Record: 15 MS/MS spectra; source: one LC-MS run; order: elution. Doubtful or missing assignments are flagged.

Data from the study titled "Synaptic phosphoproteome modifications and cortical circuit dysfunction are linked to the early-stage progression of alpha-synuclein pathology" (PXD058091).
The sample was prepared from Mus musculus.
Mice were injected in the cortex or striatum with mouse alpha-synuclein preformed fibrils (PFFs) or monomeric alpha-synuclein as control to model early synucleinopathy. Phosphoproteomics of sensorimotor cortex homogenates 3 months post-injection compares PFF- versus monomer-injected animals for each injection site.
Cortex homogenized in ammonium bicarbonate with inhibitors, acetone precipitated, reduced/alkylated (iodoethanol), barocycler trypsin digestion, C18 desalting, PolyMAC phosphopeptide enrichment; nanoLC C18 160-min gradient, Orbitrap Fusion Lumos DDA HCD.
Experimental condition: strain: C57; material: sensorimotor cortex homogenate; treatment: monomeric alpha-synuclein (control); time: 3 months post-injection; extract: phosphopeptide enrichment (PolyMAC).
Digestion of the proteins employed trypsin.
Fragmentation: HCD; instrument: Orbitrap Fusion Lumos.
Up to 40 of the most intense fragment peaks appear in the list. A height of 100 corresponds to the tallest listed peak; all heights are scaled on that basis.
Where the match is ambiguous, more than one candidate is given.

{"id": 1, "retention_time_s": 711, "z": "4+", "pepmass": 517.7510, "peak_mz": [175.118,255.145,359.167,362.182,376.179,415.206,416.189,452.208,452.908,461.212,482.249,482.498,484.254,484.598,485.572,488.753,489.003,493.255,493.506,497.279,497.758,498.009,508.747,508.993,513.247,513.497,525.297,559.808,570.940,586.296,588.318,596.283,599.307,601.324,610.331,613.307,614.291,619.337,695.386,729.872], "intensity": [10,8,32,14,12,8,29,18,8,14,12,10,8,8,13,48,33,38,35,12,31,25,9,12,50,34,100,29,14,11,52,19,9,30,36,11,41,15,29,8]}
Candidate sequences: {"RSN(deam)GPTHTS(ph)PTRPTPQPR": "90%"}
Bonds covered: 9 of 17
Annotation:
175.118	y1
255.145	y2-17
359.167	b3
376.179	b7^2
416.189	b4
461.212	b9-98^2
485.572	y12^3
493.255	prec-98^4
493.506	prec-98^4 13C
497.279	y4
513.247	b5
513.497	prec-17^4
525.297	y9^2
559.808	y10-98^2
586.296	a6
596.283	b6-18
610.331	y11-98^2
614.291	b6
695.386	y6

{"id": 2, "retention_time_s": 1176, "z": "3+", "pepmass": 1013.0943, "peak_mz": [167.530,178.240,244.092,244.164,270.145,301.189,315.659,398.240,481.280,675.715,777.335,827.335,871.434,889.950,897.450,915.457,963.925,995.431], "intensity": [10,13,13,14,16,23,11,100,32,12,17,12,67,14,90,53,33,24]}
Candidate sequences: {"GADDAKEGDGASHTSQGC(cam)VESAEPTT(ph)PPGK isolated at M+1": "30%", "GADDAKEGDGASHTSQGC(cam)VES(ph)AEPTTPPGK isolated at M+1": "15%", "GADDAKEGDGASHTSQGC(cam)VESAEPT(ph)TPPGK isolated at M+1": "5%", "something unlisted": "50%"}
Positional isomers that this scan does not fully resolve.
Annotation under the best match:
244.092	b3
301.189	y3
398.240	y4
481.280	y5-98

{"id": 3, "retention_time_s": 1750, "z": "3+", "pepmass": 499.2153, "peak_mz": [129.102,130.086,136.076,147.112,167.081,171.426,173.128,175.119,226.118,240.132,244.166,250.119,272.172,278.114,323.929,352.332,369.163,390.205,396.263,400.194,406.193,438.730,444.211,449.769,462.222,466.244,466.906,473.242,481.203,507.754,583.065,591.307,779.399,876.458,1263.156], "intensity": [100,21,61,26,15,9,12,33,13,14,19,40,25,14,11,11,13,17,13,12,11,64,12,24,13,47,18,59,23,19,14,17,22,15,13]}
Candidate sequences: {"NYSSS(ph)PPC(cam)HLPR isolated at M+1": "70%", "something unlisted": "30%"}
Annotation:
136.076	imm. Y
175.119	y1
250.119	a2
272.172	y2
278.114	b2
390.205	y6^2
438.730	y7^2
473.242	y8-98^2
779.399	y6
876.458	y7

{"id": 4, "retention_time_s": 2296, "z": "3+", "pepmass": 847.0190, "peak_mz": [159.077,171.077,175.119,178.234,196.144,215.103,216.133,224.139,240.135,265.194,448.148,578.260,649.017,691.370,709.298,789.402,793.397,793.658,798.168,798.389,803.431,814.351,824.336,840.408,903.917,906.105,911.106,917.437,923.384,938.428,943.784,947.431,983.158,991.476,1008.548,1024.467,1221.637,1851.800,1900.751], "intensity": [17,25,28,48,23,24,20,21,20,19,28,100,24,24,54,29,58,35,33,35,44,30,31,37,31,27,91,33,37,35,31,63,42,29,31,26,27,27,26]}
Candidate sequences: {"VDC(cam)TASGAENSGS(ph)LGKVDMPC(cam)SSK isolated at M+2": "20%", "VDC(cam)TAS(ph)GAENSGSLGKVDMPC(cam)SSK isolated at M+2": "15%", "VDC(cam)T(ph)ASGAENSGSLGKVDMPC(cam)SSK isolated at M+2": "10%", "VDC(cam)TASGAENS(ph)GSLGKVDMPC(cam)SSK isolated at M+2": "10%", "something unlisted": "45%"}
Positional isomers that this scan does not fully resolve.
Annotation under the best match:
215.103	b2
216.133	y2-18
578.260	y5
709.298	y6
824.336	y7
923.384	y8

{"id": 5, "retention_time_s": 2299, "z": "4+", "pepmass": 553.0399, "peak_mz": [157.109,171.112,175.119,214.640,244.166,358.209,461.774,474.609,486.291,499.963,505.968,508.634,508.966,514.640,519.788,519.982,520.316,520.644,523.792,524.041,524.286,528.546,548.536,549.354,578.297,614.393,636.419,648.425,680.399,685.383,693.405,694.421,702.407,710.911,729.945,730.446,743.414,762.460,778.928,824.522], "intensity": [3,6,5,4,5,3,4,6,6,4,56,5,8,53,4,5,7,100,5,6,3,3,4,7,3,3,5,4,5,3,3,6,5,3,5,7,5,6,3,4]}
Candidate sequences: {"KNY(ph)KSSPEIQEPIKPLEK isolated at M+1": "20%", "KNYKSS(ph)PEIQEPIKPLEK isolated at M+1": "15%", "something unlisted": "65%"}
Positional isomers that this scan does not fully resolve.
Annotation under the best match:
486.291	y4
548.536	prec-17^4
614.393	y5
702.407	y12-17^2
710.911	y12^2
824.522	y7

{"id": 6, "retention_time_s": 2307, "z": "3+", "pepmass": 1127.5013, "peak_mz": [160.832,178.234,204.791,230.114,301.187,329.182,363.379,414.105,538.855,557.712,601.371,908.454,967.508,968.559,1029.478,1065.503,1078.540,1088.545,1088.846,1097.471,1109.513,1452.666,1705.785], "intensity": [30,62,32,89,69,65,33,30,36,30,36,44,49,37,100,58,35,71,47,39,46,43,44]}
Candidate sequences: {"SAAVLEEHAQEDTAQETHLSS(ph)PAES(ph)PQKTK isolated at M+1": "55%", "something unlisted": "45%"}
Annotation:
230.114	b3
301.187	y5^2
329.182	b4
601.371	y5
908.454	b9
967.508	y9-98
1065.503	y9
1452.666	b14

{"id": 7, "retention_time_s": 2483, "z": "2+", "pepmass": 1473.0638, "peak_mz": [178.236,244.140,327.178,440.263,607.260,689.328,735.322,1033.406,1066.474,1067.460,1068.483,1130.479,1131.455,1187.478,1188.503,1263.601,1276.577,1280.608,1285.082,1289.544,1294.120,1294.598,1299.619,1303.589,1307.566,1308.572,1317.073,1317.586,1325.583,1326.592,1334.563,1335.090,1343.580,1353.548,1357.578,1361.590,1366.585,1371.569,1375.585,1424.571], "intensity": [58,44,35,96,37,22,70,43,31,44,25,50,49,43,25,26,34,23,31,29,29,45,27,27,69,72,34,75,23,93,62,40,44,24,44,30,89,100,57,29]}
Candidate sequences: {"S(ph)RTLS(ph)QSSESGT(ph)LPSGPPGHTM(ox)EVSC(cam)": "40%", "S(ph)RTLS(ph)QSS(ph)ESGTLPSGPPGHTM(ox)EVSC(cam)": "10%", "SRT(ph)LS(ph)QSSESGT(ph)LPSGPPGHTM(ox)EVSC(cam)": "10%", "S(ph)RTLS(ph)QS(ph)SESGTLPSGPPGHTM(ox)EVSC(cam)": "10%", "something unlisted": "30%"}
Positional isomers that this scan does not fully resolve.
Annotation under the best match:
327.178	b3-98
440.263	b4-98
607.260	b5-98
735.322	b6-98
1033.406	y9
1130.479	y10
1187.478	y11
1307.566	y13-64
1308.572	y13-64 13C
1353.548	y13-18
1371.569	y13

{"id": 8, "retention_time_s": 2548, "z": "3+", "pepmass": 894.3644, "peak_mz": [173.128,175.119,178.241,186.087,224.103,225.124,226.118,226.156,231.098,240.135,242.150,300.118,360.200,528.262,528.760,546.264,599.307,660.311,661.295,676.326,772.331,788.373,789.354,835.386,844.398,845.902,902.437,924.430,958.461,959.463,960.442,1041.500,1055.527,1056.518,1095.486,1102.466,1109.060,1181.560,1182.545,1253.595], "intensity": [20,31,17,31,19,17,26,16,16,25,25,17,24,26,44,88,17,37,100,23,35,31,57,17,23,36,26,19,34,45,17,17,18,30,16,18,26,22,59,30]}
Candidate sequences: {"LQST(ph)EFS(ph)PSGSEAGSPGLQN(deam)GEGQR": "90%"}
Bonds covered: 9 of 24
Annotation:
175.119	y1
186.087	GQ internal
225.124	b2-17
242.150	b2
360.200	y3
528.262	y5-18
528.760	y10^2
546.264	y5
661.295	y6
772.331	y7-17
789.354	y7
902.437	y8
959.463	y9
1056.518	y10
1182.545	y12-18
1253.595	y13-18

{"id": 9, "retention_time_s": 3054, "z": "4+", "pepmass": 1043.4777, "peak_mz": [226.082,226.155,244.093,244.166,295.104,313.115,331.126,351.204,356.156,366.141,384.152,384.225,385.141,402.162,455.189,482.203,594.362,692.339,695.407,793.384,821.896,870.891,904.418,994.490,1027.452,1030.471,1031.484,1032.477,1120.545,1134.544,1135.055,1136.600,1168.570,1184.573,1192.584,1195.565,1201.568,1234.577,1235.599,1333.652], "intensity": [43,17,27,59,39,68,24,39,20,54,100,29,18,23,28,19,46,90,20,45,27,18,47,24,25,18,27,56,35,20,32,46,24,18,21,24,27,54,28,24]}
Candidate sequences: {"ENSAAPS(ph)PGRPQSAS(ph)PAKEEQKSETLVNAQQTPLGT(ph)PK": "40%", "ENSAAPSPGRPQS(ph)AS(ph)PAKEEQKSETLVNAQQTPLGT(ph)PK": "25%", "ENSAAPS(ph)PGRPQS(ph)ASPAKEEQKSETLVNAQQTPLGT(ph)PK": "10%", "ENSAAPSPGRPQSAS(ph)PAKEEQKS(ph)ETLVNAQQTPLGT(ph)PK": "5%", "something unlisted": "20%"}
Positional isomers that this scan does not fully resolve.
Annotation under the best match:
226.082	b2-18
226.155	y2-18
244.093	b2
244.166	y2
313.115	b3-18
331.126	b3
384.152	b4-18
384.225	y4-98
385.141	b4-17
402.162	b4
455.189	b5-18
482.203	y4
594.362	y6-98
692.339	y6
695.407	y7-98
793.384	y7
904.418	y8-17
1027.452	b20-98^2
1031.484	y9-18
1032.477	y9-17
1120.545	y10
1136.600	y11-98
1234.577	y11
1333.652	y12

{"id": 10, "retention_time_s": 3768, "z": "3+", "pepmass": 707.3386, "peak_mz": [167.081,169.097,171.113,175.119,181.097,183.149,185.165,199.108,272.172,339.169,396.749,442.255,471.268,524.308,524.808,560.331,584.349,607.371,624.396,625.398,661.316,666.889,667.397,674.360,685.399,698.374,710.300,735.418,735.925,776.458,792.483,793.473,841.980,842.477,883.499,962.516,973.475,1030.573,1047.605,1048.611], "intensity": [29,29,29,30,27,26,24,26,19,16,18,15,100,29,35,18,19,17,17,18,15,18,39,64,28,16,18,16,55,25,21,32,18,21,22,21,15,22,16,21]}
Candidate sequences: {"VLDT(ph)PLSEGDEPTTLPAQR isolated at M+1": "70%", "VLDTPLS(ph)EGDEPTTLPAQR isolated at M+1": "20%"}
Positional isomers that this scan does not fully resolve.
Annotation under the best match:
175.119	y1
185.165	a2
442.255	y8^2
471.268	y4
584.349	y5
685.399	y6
883.499	y8

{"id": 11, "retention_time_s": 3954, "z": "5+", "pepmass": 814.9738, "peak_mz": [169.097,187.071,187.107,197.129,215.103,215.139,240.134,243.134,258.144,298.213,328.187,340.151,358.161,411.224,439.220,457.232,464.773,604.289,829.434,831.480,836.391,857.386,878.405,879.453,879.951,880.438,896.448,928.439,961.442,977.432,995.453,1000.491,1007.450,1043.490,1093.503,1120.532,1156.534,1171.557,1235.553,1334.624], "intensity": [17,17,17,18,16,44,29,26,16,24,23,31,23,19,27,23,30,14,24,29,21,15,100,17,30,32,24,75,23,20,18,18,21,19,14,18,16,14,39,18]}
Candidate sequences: {"EIDVLEFGESAPAASKENSAAPSPGRPQS(ph)AS(ph)PAKEEQK isolated at M+1": "25%", "EIDVLEFGESAPAASKEN(deam)SAAPSPGRPQS(ph)AS(ph)PAKEEQK": "15%", "EIDVLEFGESAPAASKENSAAPS(ph)PGRPQSAS(ph)PAKEEQK isolated at M+1": "15%", "something unlisted": "45%"}
Annotation under the best match:
215.139	a2
240.134	APA internal
243.134	b2
258.144	y2-17
328.187	IDV internal
340.151	b3-18
358.161	b3
439.220	b4-18
457.232	b4
829.434	y7
836.391	y15-98^2
928.439	y17-98^2
977.432	y17^2

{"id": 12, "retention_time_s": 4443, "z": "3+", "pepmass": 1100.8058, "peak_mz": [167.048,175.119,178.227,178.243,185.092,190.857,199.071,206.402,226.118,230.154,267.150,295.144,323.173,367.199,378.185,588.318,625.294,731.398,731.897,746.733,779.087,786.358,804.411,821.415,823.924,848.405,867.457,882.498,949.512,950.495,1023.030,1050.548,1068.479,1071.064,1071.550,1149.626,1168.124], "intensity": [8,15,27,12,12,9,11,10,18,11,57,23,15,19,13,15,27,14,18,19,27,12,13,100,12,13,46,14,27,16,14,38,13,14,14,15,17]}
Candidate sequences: {"FFTTGS(ph)DSESESSLS(ph)GEELVTKPVSGNYGK isolated at M+1": "15%", "FFTTGSDS(ph)ESESSLS(ph)GEELVTKPVSGNYGK isolated at M+1": "15%", "FFTTGSDSES(ph)ESSLS(ph)GEELVTKPVSGNYGK isolated at M+1": "15%", "FFTTGSDSESES(ph)SLS(ph)GEELVTKPVSGNYGK isolated at M+1": "10%", "something unlisted": "45%"}
Positional isomers that this scan does not fully resolve.
Annotation under the best match:
267.150	a2
295.144	b2
367.199	y3
378.185	b3-18
625.294	y6
821.415	y8
823.924	y16-98^2
949.512	y9
1050.548	y10
1149.626	y11

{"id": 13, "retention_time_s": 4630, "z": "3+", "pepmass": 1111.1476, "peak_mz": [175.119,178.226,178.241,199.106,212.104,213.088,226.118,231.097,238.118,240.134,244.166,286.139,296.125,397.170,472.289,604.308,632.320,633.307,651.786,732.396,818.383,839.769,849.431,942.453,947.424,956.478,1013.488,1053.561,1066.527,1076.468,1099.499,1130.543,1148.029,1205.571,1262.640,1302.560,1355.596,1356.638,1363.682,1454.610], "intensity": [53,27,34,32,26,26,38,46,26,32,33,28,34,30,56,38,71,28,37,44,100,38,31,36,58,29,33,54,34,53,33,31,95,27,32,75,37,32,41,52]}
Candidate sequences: {"KISSESFSSLSSDYLETS(ph)PEEEGEC(cam)PLSR isolated at M+1": "25%", "KISSESFSSLSSDY(ph)LETSPEEEGEC(cam)PLSR isolated at M+1": "20%", "KISSESFSSLS(ph)SDYLETSPEEEGEC(cam)PLSR isolated at M+1": "10%", "KISSESFSSLSS(ph)DYLETSPEEEGEC(cam)PLSR isolated at M+1": "10%", "something unlisted": "35%"}
Positional isomers that this scan does not fully resolve.
Annotation under the best match:
175.119	y1
472.289	y4
632.320	b6
651.786	y11^2
818.383	y7
947.424	y8
1066.527	b10
1076.468	y9
1302.560	y11

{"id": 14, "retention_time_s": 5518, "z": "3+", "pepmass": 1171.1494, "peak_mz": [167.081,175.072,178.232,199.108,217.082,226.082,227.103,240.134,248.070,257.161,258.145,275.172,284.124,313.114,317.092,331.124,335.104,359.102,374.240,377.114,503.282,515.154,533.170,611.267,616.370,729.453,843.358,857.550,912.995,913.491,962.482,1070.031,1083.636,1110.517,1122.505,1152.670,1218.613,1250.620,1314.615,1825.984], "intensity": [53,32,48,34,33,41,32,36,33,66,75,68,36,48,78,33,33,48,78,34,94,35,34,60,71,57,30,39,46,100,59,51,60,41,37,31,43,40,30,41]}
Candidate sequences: {"SSC(cam)SEYS(ph)PS(ph)IESDPEGFEIS(ph)PEKIIEVQK": "45%", "SSC(cam)SEY(ph)S(ph)PSIESDPEGFEIS(ph)PEKIIEVQK": "20%", "SSC(cam)S(ph)EYS(ph)PSIESDPEGFEIS(ph)PEKIIEVQK": "5%", "something unlisted": "30%"}
Positional isomers that this scan does not fully resolve.
Annotation under the best match:
175.072	b2
199.108	PE-28 internal
217.082	SE internal
227.103	PE internal
248.070	SC(cam) internal
257.161	y2-18
258.145	y2-17
275.172	y2
284.124	PEG internal
317.092	b3-18
335.104	b3
359.102	C(cam)SE-18 internal
374.240	y3
377.114	C(cam)SE internal
503.282	y4
533.170	b5-18
616.370	y5
729.453	y6
857.550	y7
912.995	y16-98^2
913.491	y16-98^2 13C
1083.636	y9
1152.670	y10-98
1250.620	y10

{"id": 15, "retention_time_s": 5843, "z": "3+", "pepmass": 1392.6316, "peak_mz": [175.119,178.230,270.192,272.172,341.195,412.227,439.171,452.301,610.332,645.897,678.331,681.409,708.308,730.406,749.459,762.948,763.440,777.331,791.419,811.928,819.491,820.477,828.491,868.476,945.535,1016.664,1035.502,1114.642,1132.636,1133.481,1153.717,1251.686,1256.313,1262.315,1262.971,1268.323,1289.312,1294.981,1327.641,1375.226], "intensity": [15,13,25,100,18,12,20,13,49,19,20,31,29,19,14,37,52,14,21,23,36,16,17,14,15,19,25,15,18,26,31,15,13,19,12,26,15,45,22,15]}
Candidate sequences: {"RLS(ph)LQLPILHHAYLPSIGGVDASC(cam)VS(ph)PC(cam)VS(ph)PTAS(ph)PR": "65%", "RLS(ph)LQLPILHHAYLPSIGGVDAS(ph)C(cam)VSPC(cam)VS(ph)PTAS(ph)PR": "15%", "RLS(ph)LQLPILHHAYLPS(ph)IGGVDASC(cam)VSPC(cam)VS(ph)PTAS(ph)PR": "10%"}
Positional isomers that this scan does not fully resolve.
Annotation under the best match:
175.119	y1
270.192	b2
272.172	y2
341.195	y3-98
412.227	y4-98
439.171	y3
452.301	b4-98
610.332	y6-98
645.897	b11-98^2
678.331	b5
681.409	b12-98^2
708.308	y6
730.406	b12^2
762.948	b13-98^2
777.331	y7-98
791.419	b6
811.928	b13^2
819.491	b14-98^2
868.476	b14^2
1016.664	b9-98
1114.642	b9
1133.481	y10-98
1153.717	b10-98
1251.686	b10